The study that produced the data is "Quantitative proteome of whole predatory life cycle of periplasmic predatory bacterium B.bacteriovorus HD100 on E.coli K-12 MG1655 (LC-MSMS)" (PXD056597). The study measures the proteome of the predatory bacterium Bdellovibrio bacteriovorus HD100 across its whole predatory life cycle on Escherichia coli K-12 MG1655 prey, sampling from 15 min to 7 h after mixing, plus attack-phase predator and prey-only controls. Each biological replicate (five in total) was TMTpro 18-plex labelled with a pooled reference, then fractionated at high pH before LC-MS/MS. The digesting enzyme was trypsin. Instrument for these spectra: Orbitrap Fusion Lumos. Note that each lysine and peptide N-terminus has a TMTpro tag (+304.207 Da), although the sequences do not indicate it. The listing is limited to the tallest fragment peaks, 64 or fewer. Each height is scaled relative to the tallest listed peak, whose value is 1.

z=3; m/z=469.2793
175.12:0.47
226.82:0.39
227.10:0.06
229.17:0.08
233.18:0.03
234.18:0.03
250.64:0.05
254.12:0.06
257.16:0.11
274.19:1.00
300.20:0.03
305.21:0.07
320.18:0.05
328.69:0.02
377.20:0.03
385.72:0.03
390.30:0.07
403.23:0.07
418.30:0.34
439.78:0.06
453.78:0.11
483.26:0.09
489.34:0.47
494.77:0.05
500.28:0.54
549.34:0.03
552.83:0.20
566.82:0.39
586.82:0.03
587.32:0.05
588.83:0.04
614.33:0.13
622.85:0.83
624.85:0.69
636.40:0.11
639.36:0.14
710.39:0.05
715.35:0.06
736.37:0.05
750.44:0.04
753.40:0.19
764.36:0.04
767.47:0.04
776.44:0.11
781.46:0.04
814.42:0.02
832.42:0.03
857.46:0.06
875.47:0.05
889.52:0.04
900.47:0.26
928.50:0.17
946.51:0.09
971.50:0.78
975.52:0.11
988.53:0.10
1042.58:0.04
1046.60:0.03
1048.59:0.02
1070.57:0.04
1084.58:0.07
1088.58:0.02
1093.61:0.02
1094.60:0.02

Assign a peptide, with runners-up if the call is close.
IAFNRPEVR
Posterior probability: 99%

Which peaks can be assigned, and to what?
y1 at 175.12; internal PE at 227.10; y4++ at 250.64; y2-NH3 at 257.16; y2 at 274.19; tag ion at 305.21; y5-NH3++ at 320.18; y5++ at 328.69; y6-NH3++ at 377.20; y6++ at 385.72; a1 at 390.30; y3 at 403.23; b1 at 418.30; b5++ at 453.78; y4-NH3 at 483.26; b2 at 489.34; y8++ at 494.77; y4 at 500.28; b7++ at 566.82; b3 at 636.40; y5-NH3 at 639.36; b4 at 750.44; y6-NH3 at 753.40; b5-NH3 at 889.52; y7-NH3 at 900.47; y8-NH3 at 971.50; y8 at 988.53

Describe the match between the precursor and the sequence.
Compared with the calculated m/z (469.2794), the error amounts to -0.1 ppm.

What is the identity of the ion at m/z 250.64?
Assignment for m/z 250.64: y4++, i.e. the last 4 residues (PEVR), charge 2+.